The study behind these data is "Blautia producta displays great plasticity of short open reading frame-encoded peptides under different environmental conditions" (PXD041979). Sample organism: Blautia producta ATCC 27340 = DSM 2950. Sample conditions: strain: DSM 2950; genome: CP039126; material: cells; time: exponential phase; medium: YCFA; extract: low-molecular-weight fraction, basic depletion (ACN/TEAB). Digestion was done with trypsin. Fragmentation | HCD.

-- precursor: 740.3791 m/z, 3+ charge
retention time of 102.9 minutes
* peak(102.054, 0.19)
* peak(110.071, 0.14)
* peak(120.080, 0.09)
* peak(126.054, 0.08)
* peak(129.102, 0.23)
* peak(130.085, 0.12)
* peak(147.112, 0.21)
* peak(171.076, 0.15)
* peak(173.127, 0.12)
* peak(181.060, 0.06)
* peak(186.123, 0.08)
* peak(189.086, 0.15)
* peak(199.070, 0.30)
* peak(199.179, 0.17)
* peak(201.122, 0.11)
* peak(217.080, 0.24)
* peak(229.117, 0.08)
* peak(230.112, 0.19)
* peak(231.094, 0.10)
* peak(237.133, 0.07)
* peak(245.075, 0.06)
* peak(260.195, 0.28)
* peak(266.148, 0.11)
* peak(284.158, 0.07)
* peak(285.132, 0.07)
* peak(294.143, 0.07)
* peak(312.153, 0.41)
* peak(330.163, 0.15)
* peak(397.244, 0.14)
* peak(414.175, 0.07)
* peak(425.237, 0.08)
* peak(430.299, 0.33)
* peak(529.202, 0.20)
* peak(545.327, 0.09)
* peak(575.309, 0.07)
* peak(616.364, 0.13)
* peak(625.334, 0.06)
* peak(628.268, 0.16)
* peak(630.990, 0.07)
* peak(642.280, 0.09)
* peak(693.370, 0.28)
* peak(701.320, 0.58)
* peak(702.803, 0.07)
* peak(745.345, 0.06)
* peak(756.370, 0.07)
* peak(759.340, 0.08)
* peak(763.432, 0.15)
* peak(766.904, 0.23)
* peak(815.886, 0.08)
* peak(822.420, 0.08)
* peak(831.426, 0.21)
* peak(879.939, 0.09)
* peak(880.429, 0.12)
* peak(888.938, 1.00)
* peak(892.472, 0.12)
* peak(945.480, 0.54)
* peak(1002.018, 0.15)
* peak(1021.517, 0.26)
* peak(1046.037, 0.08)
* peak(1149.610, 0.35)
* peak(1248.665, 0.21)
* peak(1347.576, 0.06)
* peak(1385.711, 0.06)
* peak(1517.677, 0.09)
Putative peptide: ESLIDEFHVKEEFADGILK
Estimated probability: 99%
Other possibilities: none
Formula: C101H155N23O33; Calculated mass: 2218.1158 Da; Mass error: -0.1 ppm; Share of listed intensity explained: 73%; Bond coverage: 16 of 18
Annotation:
102.054 a1
110.071 imm(H)
120.080 imm(F)
129.102 y1-H2O
130.085 y1-NH3
147.112 y1
173.127 int. SL-CO
189.086 a2
199.070 b2-H2O
201.122 int. SL
217.080 b2
229.117 int. ID
237.133 int. HV
245.075 int. DE
260.195 y2
285.132 int. FH
312.153 b3-H2O
330.163 b3
414.175 int. EFH
425.237 b4-H2O
430.299 y4
529.202 int. DEFH
545.327 y5
575.309 y10²⁺
616.364 y6
693.370 y12²⁺
763.432 y7
766.904 y13²⁺
822.420 y14-H2O²⁺
831.426 y14²⁺
879.939 y15-H2O²⁺
880.429 y15-NH3²⁺
888.938 y15²⁺
892.472 y8
945.480 y16²⁺
1002.018 y17²⁺
1021.517 y9
1149.610 y10
1248.665 y11